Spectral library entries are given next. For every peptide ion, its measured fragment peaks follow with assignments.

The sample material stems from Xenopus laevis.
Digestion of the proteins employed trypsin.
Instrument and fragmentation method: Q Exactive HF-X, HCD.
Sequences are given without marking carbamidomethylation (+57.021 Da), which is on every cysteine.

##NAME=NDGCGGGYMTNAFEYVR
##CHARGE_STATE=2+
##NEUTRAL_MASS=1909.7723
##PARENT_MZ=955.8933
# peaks
101.071		85
102.188		61
105.277		67
110.071		76
116.756		60
120.081		99 = imm F
124.349		65
129.102		480
133.043		223 = imm C(cam)
136.076		209 = imm Y
138.055		69
160.653		66
166.952		65
174.160		441
175.119		589 = y1
184.072		110
196.152		60
200.067		102
202.082		98 = a2
212.989		60
213.051		65 = b2-NH3
218.058		130 = internal GC
226.119		69
230.077		690 = b2
246.550		70
269.088		101 = b3-H2O
272.172		154
274.187		216 = y2
287.098		320 = b3
299.097		95
301.638		446
304.126		245
307.142		71
321.083		71
332.102		97 = internal GCGG
419.133		125 = a4
437.250		472 = y3
447.128		93 = b4
566.293		272 = y4
595.130		68
713.358		376 = y5
777.384		81
784.396		220 = y6
876.443		162
898.440		434 = y7
999.487		758 = y8
1047.663		74
1130.526		999 = y9
1293.591		330 = y10
1350.617		519 = y11
1407.631		473 = y12
1464.657		697 = y13
1465.656		724 = y13 M+1
1572.735		94
1625.696		138
1953.431		95
Confidence in the match: confident

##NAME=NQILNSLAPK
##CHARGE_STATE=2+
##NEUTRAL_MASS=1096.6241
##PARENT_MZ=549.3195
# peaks
101.071		96 = imm Q
102.055		116
110.071		478
120.081		396
127.086		75
129.102		724 = y1-H2O
130.086		92 = y1-NH3
132.077		422
133.043		149
136.070		66
136.076		988
143.117		78
147.113		291 = y1
171.113		75
174.160		123
175.119		158
183.113		89
183.148		67
184.071		81
197.128		109
201.123		131
204.134		81
207.112		68
209.055		121
213.820		240
215.139		93
226.082		216 = b2-NH3
226.154		169 = y2-H2O
227.102		82
228.134		96
242.149		79
243.109		472 = b2
244.165		999 = y2
246.127		93
249.160		403 = y5-H2O^2+
255.145		91
301.638		176
315.165		111 = internal LNS
315.202		205 = y3
323.170		86
327.238		68
341.180		102
356.192		162 = b3
376.218		154
386.202		110 = internal NSLA
444.282		67
454.265		122
458.257		66
485.282		358
489.301		114
499.287		65
499.807		79
515.317		89 = y5
534.318		80
545.327		134
629.362		214 = y6
689.360		71
715.431		131
742.444		384 = y7
804.384		112
817.384		347
822.402		172
855.527		261 = y8
987.490		67
Confidence in the match: confident

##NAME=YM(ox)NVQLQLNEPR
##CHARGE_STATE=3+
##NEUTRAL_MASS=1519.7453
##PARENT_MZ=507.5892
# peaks
101.071		168 = imm Q
102.055		91 = imm E
103.123		110
110.072		470
120.081		442
129.102		999
130.065		209
130.086		177
136.076		744 = imm Y
147.113		300
173.056		140
173.129		376
174.160		321
175.119		370 = y1
183.113		86
187.108		89
197.129		90
200.139		104
201.123		130
215.066		249
215.139		124
217.134		200
228.134		128
245.129		193
269.088		104
272.124		189
272.172		299 = y2
287.099		302
288.203		103
301.629		98
301.648		107
309.143		87
311.106		110 = b2
344.164		109
345.162		103
361.123		90
373.183		113
392.200		208
408.196		155
418.180		98
420.993		149
421.200		439
430.208		250
443.279		112
451.267		526
456.720		113
461.220		93
463.237		155
472.777		124
479.231		99
493.231		114
515.257		205 = y4
524.217		111 = b4
614.329		643
628.341		248 = y5
652.277		110 = b5
727.352		109
727.410		239
745.361		169
756.398		103 = y6
771.393		95
813.478		92
829.419		101 = b7-CH4SO
869.484		93 = y7
Confidence in the match: confident